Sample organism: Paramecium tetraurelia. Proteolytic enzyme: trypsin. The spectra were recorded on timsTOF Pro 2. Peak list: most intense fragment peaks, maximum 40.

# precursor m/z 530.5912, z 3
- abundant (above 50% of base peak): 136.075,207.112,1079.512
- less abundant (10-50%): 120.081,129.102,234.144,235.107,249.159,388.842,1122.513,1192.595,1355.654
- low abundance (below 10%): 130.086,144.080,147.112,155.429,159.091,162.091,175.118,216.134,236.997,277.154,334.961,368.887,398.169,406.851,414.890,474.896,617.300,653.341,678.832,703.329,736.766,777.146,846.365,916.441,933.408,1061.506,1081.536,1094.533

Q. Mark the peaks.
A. y1 (147.112), y2 (234.144), y6 (703.329), y8 (916.441), y9 (1079.512), y10 (1192.595), y11 (1355.654), b2 (235.107), b3 (398.169), y1-H2O (129.102), y1-NH3 (130.086), y2-H2O (216.134), y9-H2O (1061.506), a2 (207.112), internal-YI-CO (249.159), internal-YI (277.154), imm. F (120.081), imm. Y (136.075)

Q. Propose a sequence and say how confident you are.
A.
- SFYIYGRPENESK	99%

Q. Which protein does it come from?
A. Uncharacterized protein (GSPATT00029681001, A0BKI3), residues 289 to 301.

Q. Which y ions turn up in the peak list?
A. y1, y2, y6, y8, y9, y10 and y11.

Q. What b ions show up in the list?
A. b2 and b3.

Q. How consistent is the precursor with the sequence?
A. Error -0.3 ppm vs. calculated m/z 530.5913.